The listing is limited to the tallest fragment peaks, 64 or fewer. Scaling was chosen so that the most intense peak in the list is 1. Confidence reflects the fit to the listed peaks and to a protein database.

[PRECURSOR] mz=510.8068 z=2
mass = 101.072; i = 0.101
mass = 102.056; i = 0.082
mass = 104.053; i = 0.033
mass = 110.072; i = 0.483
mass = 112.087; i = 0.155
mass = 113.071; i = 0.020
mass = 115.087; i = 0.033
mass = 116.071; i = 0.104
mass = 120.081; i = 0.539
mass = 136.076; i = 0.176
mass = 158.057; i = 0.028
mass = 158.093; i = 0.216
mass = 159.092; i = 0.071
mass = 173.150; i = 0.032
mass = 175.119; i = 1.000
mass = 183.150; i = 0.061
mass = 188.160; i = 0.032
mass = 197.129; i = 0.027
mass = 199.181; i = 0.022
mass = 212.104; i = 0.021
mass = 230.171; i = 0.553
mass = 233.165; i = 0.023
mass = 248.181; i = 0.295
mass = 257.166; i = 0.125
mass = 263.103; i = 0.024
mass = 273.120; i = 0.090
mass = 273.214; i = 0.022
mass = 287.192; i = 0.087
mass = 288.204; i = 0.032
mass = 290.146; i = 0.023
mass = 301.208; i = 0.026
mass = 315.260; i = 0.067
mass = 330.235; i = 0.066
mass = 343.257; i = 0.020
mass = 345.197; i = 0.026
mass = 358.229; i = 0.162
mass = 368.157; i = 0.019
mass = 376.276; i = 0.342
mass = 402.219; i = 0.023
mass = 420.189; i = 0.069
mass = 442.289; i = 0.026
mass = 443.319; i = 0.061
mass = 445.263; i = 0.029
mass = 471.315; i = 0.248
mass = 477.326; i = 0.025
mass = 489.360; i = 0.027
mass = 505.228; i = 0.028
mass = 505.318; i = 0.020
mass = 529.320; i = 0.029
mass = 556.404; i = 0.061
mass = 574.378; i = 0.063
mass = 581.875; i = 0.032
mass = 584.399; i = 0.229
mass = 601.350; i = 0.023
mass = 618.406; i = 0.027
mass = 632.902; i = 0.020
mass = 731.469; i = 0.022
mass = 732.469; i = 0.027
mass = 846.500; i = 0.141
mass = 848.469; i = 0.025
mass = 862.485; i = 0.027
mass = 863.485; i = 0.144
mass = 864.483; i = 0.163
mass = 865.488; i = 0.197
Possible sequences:
1) [+229.1629]-GALLFDR (confidence 95%)
Chemical formula: C44[13C]4H78N11[15N]O12
Theoretical neutral mass: 1019.5967 Da
Mass error: +2.3 ppm
Backbone bonds with an ion: 6 of 6
Source protein: deoxyribonuclease II (DNASE2B, I3JKE3)
Location: 121-127
Taxon: Oreochromis niloticus
Explained peaks: 175.119 (y1), 290.146 (y2), 287.192 (b1), 358.229 (b2), 471.315 (b3), 584.399 (b4), 731.469 (b5), 846.500 (b6), 158.093 (y1-NH3), 273.120 (y2-NH3), 420.189 (y3-NH3), 330.235 (a2), 443.319 (a3), 556.404 (a4), 263.103 (FD internal), 112.087 (immonium R-NH3), 120.081 (immonium F), 230.171 (intact tag)

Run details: Taxonomy: Oreochromis niloticus niloticus. Sample conditions: fraction: 5. Protease used: trypsin. The peptide ions were fragmented by HCD; the mass spectrometer was Q Exactive.